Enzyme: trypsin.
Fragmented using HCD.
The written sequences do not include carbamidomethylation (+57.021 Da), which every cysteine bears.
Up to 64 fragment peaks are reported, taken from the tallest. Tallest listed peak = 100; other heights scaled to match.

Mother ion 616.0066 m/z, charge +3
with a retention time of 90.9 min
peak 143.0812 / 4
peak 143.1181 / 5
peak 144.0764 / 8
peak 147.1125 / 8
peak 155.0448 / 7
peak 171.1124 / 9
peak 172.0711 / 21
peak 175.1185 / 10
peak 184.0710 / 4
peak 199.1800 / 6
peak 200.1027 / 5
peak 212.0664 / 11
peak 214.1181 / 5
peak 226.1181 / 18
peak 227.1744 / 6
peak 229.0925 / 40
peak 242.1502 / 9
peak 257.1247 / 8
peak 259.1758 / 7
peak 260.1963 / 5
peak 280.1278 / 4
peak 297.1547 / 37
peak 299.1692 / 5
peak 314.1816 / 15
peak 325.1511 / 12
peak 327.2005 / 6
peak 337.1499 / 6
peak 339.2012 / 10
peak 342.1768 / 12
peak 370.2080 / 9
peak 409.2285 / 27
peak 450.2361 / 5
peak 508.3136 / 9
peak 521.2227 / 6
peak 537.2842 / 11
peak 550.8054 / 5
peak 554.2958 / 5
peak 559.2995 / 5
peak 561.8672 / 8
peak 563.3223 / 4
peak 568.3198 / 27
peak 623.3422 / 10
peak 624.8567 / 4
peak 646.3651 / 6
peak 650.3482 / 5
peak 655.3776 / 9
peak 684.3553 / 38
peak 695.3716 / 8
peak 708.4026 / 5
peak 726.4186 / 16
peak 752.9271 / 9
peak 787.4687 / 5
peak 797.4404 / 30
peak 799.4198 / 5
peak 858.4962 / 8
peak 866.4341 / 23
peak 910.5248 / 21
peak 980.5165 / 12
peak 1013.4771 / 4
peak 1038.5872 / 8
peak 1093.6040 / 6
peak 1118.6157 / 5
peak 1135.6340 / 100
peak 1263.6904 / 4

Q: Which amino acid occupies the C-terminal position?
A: Arginine, symbol R.

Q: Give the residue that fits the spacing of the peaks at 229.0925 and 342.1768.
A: Gap 113.0843: leucine or isoleucine (L/I), residue mass 113.0841.

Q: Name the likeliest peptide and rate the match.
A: {"(+43.01)-QGILGAQPQLIFQPHR": "99%"}

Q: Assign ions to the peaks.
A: y9+ at 1135.63 | b2+ at 229.09 | y5+ at 684.36 | AQP internal at 297.15 | y6+ at 797.44 | y9++ at 568.32 | y3+ at 409.23 | b1+ at 172.07 | y7+ at 910.52 | QP internal at 226.12 | a3+ at 314.18 | b3+ at 342.18 | b3-NH3+ at 325.15 | b2-NH3+ at 212.07 | y4+ at 537.28 | PQL internal at 339.20 | y1+ at 175.12 | QL internal at 242.15 | LGAQ internal at 370.21 | GI internal at 171.11 | y13++ at 752.93 | GAQ internal at 257.12 | a1+ at 144.08 | y8+ at 1038.59 | IL-CO internal at 199.18 | IL internal at 227.17 | GI-CO internal at 143.12 | AQ internal at 200.10 | y9-NH3+ at 1118.62 | y10+ at 1263.69